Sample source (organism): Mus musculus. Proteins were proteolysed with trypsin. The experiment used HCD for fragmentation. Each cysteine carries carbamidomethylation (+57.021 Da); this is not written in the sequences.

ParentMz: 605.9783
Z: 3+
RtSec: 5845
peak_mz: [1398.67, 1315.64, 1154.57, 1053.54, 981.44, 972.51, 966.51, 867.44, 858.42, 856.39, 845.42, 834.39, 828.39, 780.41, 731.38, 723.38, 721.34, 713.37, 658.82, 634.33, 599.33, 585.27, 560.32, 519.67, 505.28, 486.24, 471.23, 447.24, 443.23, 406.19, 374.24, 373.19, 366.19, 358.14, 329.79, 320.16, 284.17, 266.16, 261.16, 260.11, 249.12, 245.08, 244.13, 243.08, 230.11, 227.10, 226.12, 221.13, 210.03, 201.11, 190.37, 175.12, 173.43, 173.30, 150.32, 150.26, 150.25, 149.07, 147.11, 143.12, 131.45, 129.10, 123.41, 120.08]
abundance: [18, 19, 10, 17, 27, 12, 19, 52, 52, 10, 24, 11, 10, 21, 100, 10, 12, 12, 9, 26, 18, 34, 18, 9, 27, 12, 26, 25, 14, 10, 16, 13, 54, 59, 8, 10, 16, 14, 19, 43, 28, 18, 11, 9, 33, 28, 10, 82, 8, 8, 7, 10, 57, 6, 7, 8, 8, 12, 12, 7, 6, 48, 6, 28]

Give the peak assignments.
731.38 y6+, 358.14 int PME, 366.19 y6++, 858.42 b7+, 129.10 y1-H2O+, 260.11 b2+, 585.27 int PMEIN, 505.28 y4+, 634.33 y5+, 471.23 int PMEI, 845.42 y7+, 261.16 y2+, 1315.64 y11+, 374.24 y3+, 373.19 b3+, 147.11 y1+, 713.37 y6-H2O+, 244.13 y2-NH3+, 828.39 y7-NH3+, 243.08 b2-NH3+

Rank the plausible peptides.
MQLKPMEINPEMLNK
Conf.: firm, 99%
Close rivals: none close

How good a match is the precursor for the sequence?
With a calculated m/z of 605.9770, the error comes to +2.1 ppm.

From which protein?
Ubiquitin carboxyl-terminal hydrolase isozyme L1 (Uchl1, Q9R0P9), residues 1 to 15.

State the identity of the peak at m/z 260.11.
It is b2+ at m/z 260.11: the first 2 residues (MQ), charge 1+.